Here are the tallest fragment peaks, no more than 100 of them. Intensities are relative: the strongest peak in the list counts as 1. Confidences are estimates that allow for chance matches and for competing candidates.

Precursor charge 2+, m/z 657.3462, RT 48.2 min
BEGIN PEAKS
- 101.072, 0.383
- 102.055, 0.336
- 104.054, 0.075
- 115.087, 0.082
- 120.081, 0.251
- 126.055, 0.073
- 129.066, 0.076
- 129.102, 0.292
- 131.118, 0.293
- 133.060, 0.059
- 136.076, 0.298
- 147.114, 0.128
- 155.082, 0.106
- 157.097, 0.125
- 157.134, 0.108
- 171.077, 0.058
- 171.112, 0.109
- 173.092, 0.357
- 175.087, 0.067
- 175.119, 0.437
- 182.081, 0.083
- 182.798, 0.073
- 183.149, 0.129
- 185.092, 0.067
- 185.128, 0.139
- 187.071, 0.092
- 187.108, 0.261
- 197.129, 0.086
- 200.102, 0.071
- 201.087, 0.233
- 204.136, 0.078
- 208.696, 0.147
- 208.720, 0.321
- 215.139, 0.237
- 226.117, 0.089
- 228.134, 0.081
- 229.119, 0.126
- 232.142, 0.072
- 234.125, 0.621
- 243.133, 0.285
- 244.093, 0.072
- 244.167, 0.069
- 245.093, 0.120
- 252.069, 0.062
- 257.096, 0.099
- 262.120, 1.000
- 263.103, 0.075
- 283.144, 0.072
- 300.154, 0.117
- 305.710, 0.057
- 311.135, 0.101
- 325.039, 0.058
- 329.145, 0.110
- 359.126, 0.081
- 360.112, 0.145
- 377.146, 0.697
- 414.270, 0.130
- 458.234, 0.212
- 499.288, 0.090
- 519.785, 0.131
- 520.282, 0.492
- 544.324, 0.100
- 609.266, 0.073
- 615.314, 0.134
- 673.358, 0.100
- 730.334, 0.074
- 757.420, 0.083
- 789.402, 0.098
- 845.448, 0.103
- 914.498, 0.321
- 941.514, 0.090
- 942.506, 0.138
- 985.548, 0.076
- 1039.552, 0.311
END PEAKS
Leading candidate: AEQAGALEALQGR (prob. 0.99)
Monoisotopic mass: 1312.6735 Da
Precursor error: +3.3 ppm
Explained intensity: 21%
Bonds covered: 7 of 12
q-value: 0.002
Taxon: Felis catus
Observed mass: 1312.678 Da
Residues the ladder does not order: A1-E2, G5-L7, A9-Q11
Marked peaks:
ion	m/z
Imm-Q	101.072
Imm-E	102.055
a2+	173.092
y1+	175.119
b2+	201.087
y2+	232.142
b3-H2O+	311.135
b3+	329.145
y5+	544.324
y6+	673.358
y9+	914.498
y10+	985.548

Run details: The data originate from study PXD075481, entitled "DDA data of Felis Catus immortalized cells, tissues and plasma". Taxon: Felis catus. Tissue homogenized in 8 M urea, reduced (TCEP), alkylated (iodoacetamide), trypsin digested, C18 cleaned; nanoLC DDA on Q Exactive HF, mostly 4 h gradients, three replicate runs per tissue. The sample: material: brain tissue; health: healthy. Digestion: trypsin. Spectra were acquired by HCD fragmentation; the instrument was Q Exactive HF.